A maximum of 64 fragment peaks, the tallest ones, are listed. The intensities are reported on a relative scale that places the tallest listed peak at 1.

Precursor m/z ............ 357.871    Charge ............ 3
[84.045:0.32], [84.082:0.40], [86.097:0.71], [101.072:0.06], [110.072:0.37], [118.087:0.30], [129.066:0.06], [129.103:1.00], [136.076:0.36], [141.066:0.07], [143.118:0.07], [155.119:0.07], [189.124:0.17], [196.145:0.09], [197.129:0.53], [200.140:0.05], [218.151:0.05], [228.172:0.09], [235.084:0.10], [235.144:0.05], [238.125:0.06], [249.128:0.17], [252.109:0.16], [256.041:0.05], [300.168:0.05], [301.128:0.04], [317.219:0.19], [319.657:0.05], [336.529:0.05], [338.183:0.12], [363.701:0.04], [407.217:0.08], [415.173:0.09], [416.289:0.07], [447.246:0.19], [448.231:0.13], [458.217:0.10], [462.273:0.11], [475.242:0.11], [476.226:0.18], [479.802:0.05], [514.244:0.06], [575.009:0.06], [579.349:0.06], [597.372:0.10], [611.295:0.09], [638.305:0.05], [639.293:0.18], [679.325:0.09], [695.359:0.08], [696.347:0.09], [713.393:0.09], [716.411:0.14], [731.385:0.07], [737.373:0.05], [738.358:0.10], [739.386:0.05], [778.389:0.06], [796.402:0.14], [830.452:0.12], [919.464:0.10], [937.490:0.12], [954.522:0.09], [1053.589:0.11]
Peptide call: QLNHYVKAV
Probability correct: 0.99
Alternative assignments: none found
Modifications: none
Matched intensity: 56%
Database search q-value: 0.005
Protein match: E3 SUMO-protein ligase NSE2 (NSMCE2, Q96MF7)
Taxon: Homo sapiens
Measured neutral mass: 1070.591 Da
Order taken from the database: Q1-L2
Peak assignments:
84.045,Q-NH3 immonium
84.082,K-NH3 immonium
86.097,L/I immonium
101.072,a(1)
110.072,H immonium
118.087,y(1)
136.076,Y immonium
189.124,y(2)
200.140,internal-KA
228.172,internal-VK
238.125,b(4)-H2O^2
252.109,internal-NH
301.128,internal-HY
317.219,y(3)
319.657,b(5)-H2O^2
338.183,b(3)-H2O
407.217,y(7)-NH3^2
415.173,internal-NHY
416.289,y(4)
462.273,internal-YVKA
475.242,b(4)-H2O
476.226,b(4)-NH3
514.244,internal-NHYV
579.349,y(5)
638.305,b(5)-H2O
639.293,b(5)-NH3
716.411,y(6)
737.373,b(6)-H2O
738.358,b(6)-NH3
830.452,y(7)
937.490,b(8)-NH3
954.522,b(8)

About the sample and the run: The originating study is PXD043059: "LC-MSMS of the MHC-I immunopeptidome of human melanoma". Sampled organism(s): Homo sapiens. Sample details: extract: MHC class I immunoprecipitated peptides. The workflow contained no protease digestion step. MS used: orbitrap.